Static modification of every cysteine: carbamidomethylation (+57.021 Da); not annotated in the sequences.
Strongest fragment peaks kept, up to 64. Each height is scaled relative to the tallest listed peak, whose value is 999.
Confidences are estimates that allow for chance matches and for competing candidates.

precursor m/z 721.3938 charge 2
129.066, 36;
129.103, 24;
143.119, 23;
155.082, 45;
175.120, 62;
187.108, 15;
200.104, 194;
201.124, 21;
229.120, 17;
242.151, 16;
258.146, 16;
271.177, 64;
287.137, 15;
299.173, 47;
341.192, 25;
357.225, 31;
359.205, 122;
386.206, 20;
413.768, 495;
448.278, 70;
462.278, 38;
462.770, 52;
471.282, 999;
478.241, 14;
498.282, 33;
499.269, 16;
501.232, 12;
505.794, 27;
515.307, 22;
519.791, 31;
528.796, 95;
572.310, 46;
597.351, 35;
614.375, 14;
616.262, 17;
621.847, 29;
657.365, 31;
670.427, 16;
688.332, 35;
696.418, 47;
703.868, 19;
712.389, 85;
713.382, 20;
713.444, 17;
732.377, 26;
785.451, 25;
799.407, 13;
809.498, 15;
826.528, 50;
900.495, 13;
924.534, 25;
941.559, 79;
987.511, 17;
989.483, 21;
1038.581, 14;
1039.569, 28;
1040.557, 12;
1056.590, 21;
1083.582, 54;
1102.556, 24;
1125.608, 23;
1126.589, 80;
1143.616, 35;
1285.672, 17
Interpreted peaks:
ion	m/z
b2	129.066
y1	175.120
int. VS	187.108
b3	200.104
int. N[Deamidated]I-28	201.124
int. N[Deamidated]I	229.120
int. AAV	242.151
int. AVS	258.146
a4	271.177
b4	299.173
y3-18	341.192
y3	359.205
b5	386.206
y7^2	413.768
y8-18^2	462.278
y8-17^2	462.770
y8^2	471.282
y4-17	498.282
b6	501.232
y4	515.307
y9-18^2	519.791
y9^2	528.796
y10^2	572.310
y5-17	597.351
y5	614.375
b7	616.262
y11^2	621.847
y12^2	657.365
y6-17	696.418
parent-18^2	712.389
y6	713.444
y7-17	809.498
y7	826.528
y8-17	924.534
y8	941.559
y9-18	1038.581
y9	1056.590
b11	1083.582
y10-18	1125.608
y10-17	1126.589
y10	1143.616
Best hit: GAAVSN[Deamidated]N[Deamidated]IVVRPSR (99%)
PTMs: deamidation on N6 and deamidation on N7; Calculated mass: 1440.7685 Da; Mass error: +3.2 ppm; Explained intensity: 85%; Bonds covered: 11 of 13; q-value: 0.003; Source protein: Neuronal cell adhesion molecule (NRCAM, Q92823); Residues whose order the peaks leave open: G1-A2, P12-S13

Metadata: The sample material stems from Homo sapiens. Proteolysis was carried out with trypsin. Acquisition details: instrument Q Exactive, fragmentation HCD.